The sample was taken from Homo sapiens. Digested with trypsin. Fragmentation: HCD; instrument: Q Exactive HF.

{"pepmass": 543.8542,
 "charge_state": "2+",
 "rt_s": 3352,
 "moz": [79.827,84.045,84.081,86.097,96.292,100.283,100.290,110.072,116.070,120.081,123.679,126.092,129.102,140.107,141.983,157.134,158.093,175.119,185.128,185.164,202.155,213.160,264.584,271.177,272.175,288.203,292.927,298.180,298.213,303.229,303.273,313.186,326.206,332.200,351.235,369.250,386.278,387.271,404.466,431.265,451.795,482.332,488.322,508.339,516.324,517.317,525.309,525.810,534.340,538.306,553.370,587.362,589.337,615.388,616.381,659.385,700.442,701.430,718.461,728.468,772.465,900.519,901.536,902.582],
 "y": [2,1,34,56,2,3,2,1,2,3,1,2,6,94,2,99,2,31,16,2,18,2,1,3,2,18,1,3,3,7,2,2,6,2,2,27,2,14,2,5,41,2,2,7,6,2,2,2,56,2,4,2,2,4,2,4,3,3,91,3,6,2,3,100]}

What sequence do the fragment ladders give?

Neutral mass 1085.694 Da (precursor m/z 543.8542, 2+).

Beginning at water plus a proton (19.018), read the y ions from the C-terminus:
y1 175.119: +156.101 = R
y2 288.203: +113.084 = L/I
y3 387.271: +99.068 = V
y4 534.340: +147.069 = F
y(n) 718.461: +184.121 = a gap that may be A + L/I (this step gives no order)
y(n) 902.582: +184.121 = a gap that may be A + L/I (this step gives no order)
Whole peptide (MH+) minus the last y ion: 184.12 = a gap that may be A + L/I (this step gives no order)

The b ladder begins at 1.007 (a proton) and is read from the N-terminus:
b2 185.128: +184.121 = a gap that may be A + L/I (this step gives no order)
b(n) 369.250: +184.122 = a gap that may be A + L/I (this step gives no order)
b(n) 553.370: +184.120 = a gap that may be A + L/I (this step gives no order)
b(n) 700.442: +147.072 = F
What is left from the last b ion to MH+ less water: 368.25 = a gap, not read here

So far the sequence reads <gap 184.121><gap 184.122><gap 184.120>FVLR, with masses in place of the unread parts. Read L as L or I.

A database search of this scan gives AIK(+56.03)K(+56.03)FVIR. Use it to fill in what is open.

184.121 Da is AI, whose residues add up to 184.121.
184.122 Da is K(+56.03), whose residues add up to 184.121.
184.120 Da is K(+56.03), whose residues add up to 184.121.
Peptide mass: 1085.696 Da (calculated).

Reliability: 90%
What each peak is:
ion	m/z
immonium L/I	86.097
immonium F	120.081
a2	157.134
y1-NH3	158.093
y1	175.119
b2	185.128
VI-CO internal	185.164
VI internal	213.160
y2-NH3	271.177
y2	288.203
IK(+56.03) internal	298.213
b3-H2O	351.235
b3	369.250
y3	387.271
K(+56.03)FV internal	431.265
y6++	451.795
IK(+56.03)K(+56.03) internal	482.332
y7++	508.339
y4-NH3	517.317
y4	534.340
b4	553.370
K(+56.03)K(+56.03)FV internal	615.388
b5	700.442
y5-NH3	701.430
y5	718.461
y6	902.582